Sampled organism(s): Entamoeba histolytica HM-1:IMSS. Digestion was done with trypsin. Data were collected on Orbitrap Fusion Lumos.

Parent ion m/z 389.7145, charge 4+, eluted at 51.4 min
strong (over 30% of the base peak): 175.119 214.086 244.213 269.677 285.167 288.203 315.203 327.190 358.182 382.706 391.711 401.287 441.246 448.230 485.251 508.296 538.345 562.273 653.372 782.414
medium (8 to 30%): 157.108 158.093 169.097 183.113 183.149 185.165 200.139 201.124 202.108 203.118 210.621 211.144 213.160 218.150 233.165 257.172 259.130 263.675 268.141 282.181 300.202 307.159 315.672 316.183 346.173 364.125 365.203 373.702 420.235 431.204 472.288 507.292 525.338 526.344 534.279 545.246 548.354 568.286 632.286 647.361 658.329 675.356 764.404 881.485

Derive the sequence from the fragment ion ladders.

A precursor at m/z 389.7145 with charge 4+ means a neutral mass of 1554.829 Da.

Start at 19.018 (water plus a proton) and follow the y series from the C-terminus:
y1 175.119: +156.101 = R
y2 288.203: +113.084 = L/I
y3 401.287: +113.084 = L/I
y4 538.345: +137.058 = H
y5 653.372: +115.027 = D
y6 782.414: +129.042 = E
y7 881.485: +99.071 = V
Whole peptide (MH+) minus the last y ion: 674.35 = a gap (residues unknown)

b-ion series, N-terminus onward, starting at 1.007 (a proton):
b2 285.167: +284.160 = a gap, perhaps Q + R
b3 448.230: +163.063 = Y
b4 562.273: +114.043 = N
b5 675.356: +113.083 = L/I

Sequence with mass gaps: <gap 284.160>YNLVEDHLLR. Each L may be isoleucine.

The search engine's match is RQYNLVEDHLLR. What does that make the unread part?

284.160 Da is RQ, whose residues add up to 284.160.
Peptide mass: 1554.827 Da (calculated).

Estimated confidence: 0.99
Peak labels:
- y1-H2O, 157.108
- y1-NH3, 158.093
- y1, 175.119
- internal-LV-CO, 185.165
- internal-LV, 213.160
- a2, 257.172
- b2-NH3, 268.141
- y4++, 269.677
- b2, 285.167
- y2, 288.203
- y5++, 327.190
- y6-H2O++, 382.706
- y6++, 391.711
- y3, 401.287
- a3, 420.235
- b3-NH3, 431.204
- y7++, 441.246
- b3, 448.230
- a4, 534.279
- y4, 538.345
- b4-NH3, 545.246
- b4, 562.273
- a5, 647.361
- y5, 653.372
- b5-NH3, 658.329
- b5, 675.356
- y6-H2O, 764.404
- y6, 782.414
- y7, 881.485